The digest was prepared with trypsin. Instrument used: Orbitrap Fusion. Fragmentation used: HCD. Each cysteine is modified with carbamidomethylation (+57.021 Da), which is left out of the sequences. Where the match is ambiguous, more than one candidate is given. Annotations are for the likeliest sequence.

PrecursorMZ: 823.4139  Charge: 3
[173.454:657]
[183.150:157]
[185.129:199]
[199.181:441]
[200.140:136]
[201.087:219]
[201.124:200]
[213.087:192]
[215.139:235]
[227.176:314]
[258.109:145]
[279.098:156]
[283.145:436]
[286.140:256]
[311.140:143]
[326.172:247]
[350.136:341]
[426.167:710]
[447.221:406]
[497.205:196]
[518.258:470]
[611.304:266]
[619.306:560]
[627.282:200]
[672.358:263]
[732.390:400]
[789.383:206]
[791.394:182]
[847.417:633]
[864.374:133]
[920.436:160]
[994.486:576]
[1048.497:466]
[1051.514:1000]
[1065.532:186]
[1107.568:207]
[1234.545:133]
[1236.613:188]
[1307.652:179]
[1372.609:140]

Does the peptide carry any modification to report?
No.

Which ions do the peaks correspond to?
b2 = 185.129 | EGY internal = 350.136 | y4 = 447.221 | y5 = 518.258 | b6-NH3 = 611.304 | y6 = 619.306 | y7 = 732.390 | b7 = 791.394 | y8 = 847.417 | b8 = 920.436 | y9 = 994.486 | b9 = 1048.497 | y10 = 1107.568 | y11 = 1236.613 | y12 = 1307.652

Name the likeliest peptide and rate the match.
1. IAKEEGYEQIAELFDITAGNEK, probability 99%

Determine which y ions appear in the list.
y4, y5, y6, y7, y8, y9, y10, y11 and y12.

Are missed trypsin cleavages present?
1 in total, after K3.

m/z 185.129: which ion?
For m/z 185.129, the assignment is b2: the first 2 residues (IA), charge 1+.